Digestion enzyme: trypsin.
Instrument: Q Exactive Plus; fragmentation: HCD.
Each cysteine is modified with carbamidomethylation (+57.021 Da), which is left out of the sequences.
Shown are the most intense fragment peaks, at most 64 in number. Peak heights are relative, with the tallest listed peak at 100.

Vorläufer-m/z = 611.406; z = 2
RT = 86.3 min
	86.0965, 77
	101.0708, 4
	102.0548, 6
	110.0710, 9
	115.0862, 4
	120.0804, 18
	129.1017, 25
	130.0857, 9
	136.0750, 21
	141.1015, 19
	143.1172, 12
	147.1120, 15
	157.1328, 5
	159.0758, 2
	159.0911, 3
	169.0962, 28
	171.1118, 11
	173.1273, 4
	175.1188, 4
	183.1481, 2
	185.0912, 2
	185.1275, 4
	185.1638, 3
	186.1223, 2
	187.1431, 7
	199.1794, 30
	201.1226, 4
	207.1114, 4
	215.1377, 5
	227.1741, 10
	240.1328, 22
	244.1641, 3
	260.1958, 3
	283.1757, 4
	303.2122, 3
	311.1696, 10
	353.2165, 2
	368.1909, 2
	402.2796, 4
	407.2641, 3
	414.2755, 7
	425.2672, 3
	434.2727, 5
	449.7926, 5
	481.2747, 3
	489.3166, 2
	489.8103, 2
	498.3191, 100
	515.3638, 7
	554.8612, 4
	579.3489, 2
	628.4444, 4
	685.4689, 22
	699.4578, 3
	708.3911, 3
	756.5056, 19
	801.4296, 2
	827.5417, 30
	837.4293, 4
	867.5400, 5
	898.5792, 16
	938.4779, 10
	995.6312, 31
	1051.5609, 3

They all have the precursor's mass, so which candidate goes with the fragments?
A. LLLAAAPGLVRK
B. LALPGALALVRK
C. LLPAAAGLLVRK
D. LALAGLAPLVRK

C, i.e. LLPAAAGLLVRK. Count of matched b and y ions: 8 for A, 8 for B, 15 for C and 6 for D.

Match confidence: 99%
Peak identities:
86.0965  imm L/I
129.1017  y1-H2O
130.0857  y1-NH3
141.1015  int PA-CO
143.1172  int GL-CO
147.1120  y1
169.0962  int PA
171.1118  int GL
199.1794  a2
227.1741  b2
240.1328  int PAA
303.2122  y2
311.1696  int PAAA
353.2165  int LPAA
368.1909  int PAAAG
402.2796  y3
414.2755  y8++
449.7926  y9++
481.2747  int PAAAGL
489.8103  y10-NH3++
498.3191  y10++
515.3638  y4
554.8612  y11++
628.4444  y5
685.4689  y6
756.5056  y7
827.5417  y8
898.5792  y9
995.6312  y10